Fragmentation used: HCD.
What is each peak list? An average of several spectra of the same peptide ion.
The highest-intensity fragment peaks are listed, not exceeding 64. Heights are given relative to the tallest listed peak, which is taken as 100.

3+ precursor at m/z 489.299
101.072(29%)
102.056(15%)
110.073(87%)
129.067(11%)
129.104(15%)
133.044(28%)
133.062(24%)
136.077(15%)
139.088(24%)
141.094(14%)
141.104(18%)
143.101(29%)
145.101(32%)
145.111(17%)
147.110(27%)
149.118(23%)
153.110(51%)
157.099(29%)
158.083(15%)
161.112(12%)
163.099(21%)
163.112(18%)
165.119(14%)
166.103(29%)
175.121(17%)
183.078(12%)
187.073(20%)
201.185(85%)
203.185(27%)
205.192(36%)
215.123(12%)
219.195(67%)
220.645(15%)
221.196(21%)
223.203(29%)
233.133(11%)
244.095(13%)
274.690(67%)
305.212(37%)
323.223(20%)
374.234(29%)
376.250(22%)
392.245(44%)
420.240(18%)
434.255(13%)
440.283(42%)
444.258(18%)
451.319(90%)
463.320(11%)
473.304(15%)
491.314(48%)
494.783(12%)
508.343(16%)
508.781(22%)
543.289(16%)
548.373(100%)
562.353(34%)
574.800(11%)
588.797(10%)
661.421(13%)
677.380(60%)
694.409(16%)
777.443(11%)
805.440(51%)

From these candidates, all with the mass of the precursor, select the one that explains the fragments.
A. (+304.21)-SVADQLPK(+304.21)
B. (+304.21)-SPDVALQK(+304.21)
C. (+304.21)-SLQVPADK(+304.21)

A ((+304.21)-SVADQLPK(+304.21)).

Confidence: almost certain, 99%
Marked peaks: y1 451.32; y2 548.37; y2(2+) 274.69; b1 392.25; b2 491.31; b3 562.35; b4 677.38; b5 805.44; y5-NH3(2+) 444.26; b2-H2O 473.30; a2 463.32; a5 777.44; Q immonium 101.07; intact tag 305.21